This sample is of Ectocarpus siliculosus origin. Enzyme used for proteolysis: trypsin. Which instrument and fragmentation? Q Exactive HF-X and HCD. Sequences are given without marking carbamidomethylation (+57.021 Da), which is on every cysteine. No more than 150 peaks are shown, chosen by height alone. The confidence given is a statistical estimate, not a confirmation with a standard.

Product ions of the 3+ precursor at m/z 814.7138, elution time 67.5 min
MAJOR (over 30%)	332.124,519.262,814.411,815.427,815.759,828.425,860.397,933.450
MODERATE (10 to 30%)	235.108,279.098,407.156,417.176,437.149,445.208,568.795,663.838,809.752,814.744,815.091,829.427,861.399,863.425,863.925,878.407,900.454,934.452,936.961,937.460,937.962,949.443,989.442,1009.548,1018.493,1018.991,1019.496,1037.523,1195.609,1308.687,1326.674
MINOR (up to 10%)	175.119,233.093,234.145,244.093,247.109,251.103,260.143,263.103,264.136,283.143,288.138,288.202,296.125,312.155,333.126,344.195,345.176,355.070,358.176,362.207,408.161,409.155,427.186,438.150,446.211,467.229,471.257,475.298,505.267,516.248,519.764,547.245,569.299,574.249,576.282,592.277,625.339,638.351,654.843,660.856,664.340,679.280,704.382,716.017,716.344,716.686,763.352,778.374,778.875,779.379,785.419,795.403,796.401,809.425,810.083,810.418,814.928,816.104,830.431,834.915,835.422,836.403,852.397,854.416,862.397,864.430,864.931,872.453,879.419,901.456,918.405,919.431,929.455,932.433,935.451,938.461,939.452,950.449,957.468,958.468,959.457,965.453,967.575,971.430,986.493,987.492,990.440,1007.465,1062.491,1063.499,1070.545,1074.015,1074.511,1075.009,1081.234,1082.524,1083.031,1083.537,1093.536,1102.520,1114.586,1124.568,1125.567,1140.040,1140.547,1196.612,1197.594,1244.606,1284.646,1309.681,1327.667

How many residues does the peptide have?
Number of residues: 21.

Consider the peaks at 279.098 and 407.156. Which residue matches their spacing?
The gap comes to 128.058. The residue that fits is glutamine (Q), residue mass 128.059.

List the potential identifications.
{"YDQYFGINDPDKGGSFYLQSK": "99%"}

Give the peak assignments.
234.145: y2; 251.103: a2; 279.098: b2; 344.195: y3-18; 345.176: y3-17; 362.207: y3; 407.156: b3; 408.161: b3 isotope; 638.351: y5; 663.838: y12^2+; 664.340: y12^2+ isotope; 778.374: y14^2+; 778.875: y14^2+ isotope; 779.379: y14^2+ 2nd isotope; 785.419: y6; 834.915: y15^2+; 835.422: y15^2+ isotope; 854.416: y16-18^2+; 863.425: y16^2+; 863.925: y16^2+ isotope; 864.430: y16^2+ 2nd isotope; 864.931: y16^2+ 3rd isotope; 872.453: y7; 936.961: y17^2+; 937.460: y17^2+ isotope; 937.962: y17^2+ 2nd isotope; 938.461: y17^2+ 3rd isotope; 986.493: y9; 987.492: y9 isotope; 1018.493: y18^2+; 1018.991: y18^2+ isotope; 1019.496: y18^2+ 2nd isotope; 1074.015: y19-17^2+; 1074.511: y19-17^2+ isotope; 1075.009: y19-17^2+ 2nd isotope; 1082.524: y19^2+; 1083.031: y19^2+ isotope; 1083.537: y19^2+ 2nd isotope; 1114.586: y10; 1140.040: y20^2+; 1140.547: y20^2+ isotope; 1326.674: y12; 1327.667: y12 isotope

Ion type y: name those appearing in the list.
y2, y3, y5, y6, y7, y9, y10, y12, y14, y15, y16, y17, y18, y19 and y20.

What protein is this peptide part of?
Mitochondrial import inner membrane translocase subunit TIM16 homolog (TIM16, D7FSN0), residues 77 to 97.

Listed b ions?
b2 and b3.